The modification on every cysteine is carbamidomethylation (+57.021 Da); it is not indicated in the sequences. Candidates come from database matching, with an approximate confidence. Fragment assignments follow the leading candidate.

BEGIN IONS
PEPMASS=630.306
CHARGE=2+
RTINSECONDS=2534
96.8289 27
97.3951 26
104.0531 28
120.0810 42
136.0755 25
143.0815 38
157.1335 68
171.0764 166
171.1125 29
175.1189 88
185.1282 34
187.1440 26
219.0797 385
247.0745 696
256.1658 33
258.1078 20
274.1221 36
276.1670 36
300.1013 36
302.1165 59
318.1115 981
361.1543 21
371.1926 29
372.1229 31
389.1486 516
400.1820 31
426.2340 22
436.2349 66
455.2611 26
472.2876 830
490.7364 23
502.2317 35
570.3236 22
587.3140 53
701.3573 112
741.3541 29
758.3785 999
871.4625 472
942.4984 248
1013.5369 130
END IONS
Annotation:
175.1189,y1
276.1670,y2
472.2876,y4
587.3140,y5
701.3573,y6
758.3785,y7
871.4625,y8
436.2349,y8++
942.4984,y9
1013.5369,y10
247.0745,b2
318.1115,b3
389.1486,b4
502.2317,b5
455.2611,y4-NH3
741.3541,y7-NH3
300.1013,b3-H2O
219.0797,a2
361.1543,a4
143.0815,internal AA
157.1335,internal AI-CO
171.1125,internal IG
185.1282,internal AI
256.1658,internal AAI
274.1221,internal MAA
400.1820,internal IGND
104.0531,immonium M
Sequences that fit:
1. DMAAIGNDPVTR (99%)
Calculated mass: 1258.5976 Da | Bonds covered: 9 of 11 | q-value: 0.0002 | Organism: Porites lobata | Neutral mass: 1258.597 Da | Order not shown by the fragments: D1-M2, P9-V10

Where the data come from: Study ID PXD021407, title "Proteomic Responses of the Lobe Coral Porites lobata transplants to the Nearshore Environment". Organism: Porites lobata. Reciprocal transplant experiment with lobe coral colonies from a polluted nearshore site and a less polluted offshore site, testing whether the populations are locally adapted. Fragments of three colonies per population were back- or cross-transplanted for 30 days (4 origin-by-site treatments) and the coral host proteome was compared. Sample conditions: material: coral fragment; extract: host S9 post-mitochondrial protein fraction, tryptic digest. The proteins had been digested by trypsin. Recorded with HCD fragmentation (instrument: Q Exactive).